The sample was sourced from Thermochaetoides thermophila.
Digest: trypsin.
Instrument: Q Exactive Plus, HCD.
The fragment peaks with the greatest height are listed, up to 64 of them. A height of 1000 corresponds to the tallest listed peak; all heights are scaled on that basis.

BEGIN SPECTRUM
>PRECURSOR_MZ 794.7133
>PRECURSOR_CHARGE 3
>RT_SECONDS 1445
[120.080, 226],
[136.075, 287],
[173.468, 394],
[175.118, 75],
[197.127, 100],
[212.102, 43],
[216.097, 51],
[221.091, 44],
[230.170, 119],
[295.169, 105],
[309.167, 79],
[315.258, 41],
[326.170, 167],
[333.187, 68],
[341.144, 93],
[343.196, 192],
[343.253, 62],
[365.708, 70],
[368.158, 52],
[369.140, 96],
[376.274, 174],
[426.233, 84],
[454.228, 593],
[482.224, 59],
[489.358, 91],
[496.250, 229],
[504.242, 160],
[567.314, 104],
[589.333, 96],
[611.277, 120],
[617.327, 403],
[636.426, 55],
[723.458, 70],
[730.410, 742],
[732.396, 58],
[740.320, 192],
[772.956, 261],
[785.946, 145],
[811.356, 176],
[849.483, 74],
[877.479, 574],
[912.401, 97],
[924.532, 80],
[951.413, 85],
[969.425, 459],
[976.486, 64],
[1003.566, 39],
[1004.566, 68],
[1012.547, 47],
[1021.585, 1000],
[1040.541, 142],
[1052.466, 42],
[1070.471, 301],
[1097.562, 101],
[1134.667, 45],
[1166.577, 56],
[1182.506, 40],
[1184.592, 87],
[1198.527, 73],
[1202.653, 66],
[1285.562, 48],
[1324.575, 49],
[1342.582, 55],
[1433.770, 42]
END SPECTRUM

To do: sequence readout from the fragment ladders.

Precursor (3+) at m/z 794.7133: neutral mass 2381.118 Da.

From a start of water plus a proton (19.018), the y ions read from the C-terminal end:
y1 175.118: +156.100 = R
y3 333.187: +158.069 = a mass that would fit A + S, or G + T
y4 496.250: +163.063 = Y
y5 611.277: +115.027 = D
y6 740.320: +129.043 = E
y7 811.356: +71.036 = A
y8 912.401: +101.045 = T
y9 969.425: +57.024 = G
y10 1070.471: +101.046 = T
y11 1198.527: +128.056 = Q
y12 1285.562: +87.035 = S
y13 1342.582: +57.020 = G
Remainder from the last y ion to MH+: 1039.54 = an unread stretch

Start at 1.007 (a proton) and follow the b series from the N-terminus:
b2 504.242: +503.235 = a mass that would fit C(+57.02) + N, after taking off the terminal +229.16
b3 617.327: +113.085 = L/I
b4 730.410: +113.083 = L/I
b5 877.479: +147.069 = F
b6 1040.541: +163.062 = Y
b7 1097.562: +57.021 = G
b8 1184.592: +87.030 = S

So far the sequence reads (503.235 Da)LLFYGSQTGTAEDY(158.069 Da)R, with masses in place of the unread parts. Mass does not tell L from I, so L stands for either.

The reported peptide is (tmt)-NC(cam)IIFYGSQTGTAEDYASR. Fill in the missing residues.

503.235 Da is (tmt)-NC(cam), whose residues add up to 503.237.
158.069 Da is AS, whose residues add up to 158.069.
Whole peptide: calculated 2381.116 Da, measured 2381.118.

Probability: 99%
Peak labels: imm(F) at 120.080, imm(Y) at 136.075, y1 at 175.118, SQ internal at 216.097, YG internal at 221.091, cleaved tag at 230.170, y3 at 333.187, FYG internal at 368.158, y4 at 496.250, b2 at 504.242, a3 at 589.333, y5 at 611.277, b3 at 617.327, b4 at 730.410, y6 at 740.320, y7 at 811.356, a5 at 849.483, b5 at 877.479, y8 at 912.401, y9-H2O at 951.413, y9 at 969.425, a6 at 1012.547, b6 at 1040.541, y10-H2O at 1052.466, y10 at 1070.471, b7 at 1097.562, b8-H2O at 1166.577, b8 at 1184.592, y11 at 1198.527, y12 at 1285.562, y13-H2O at 1324.575, y13 at 1342.582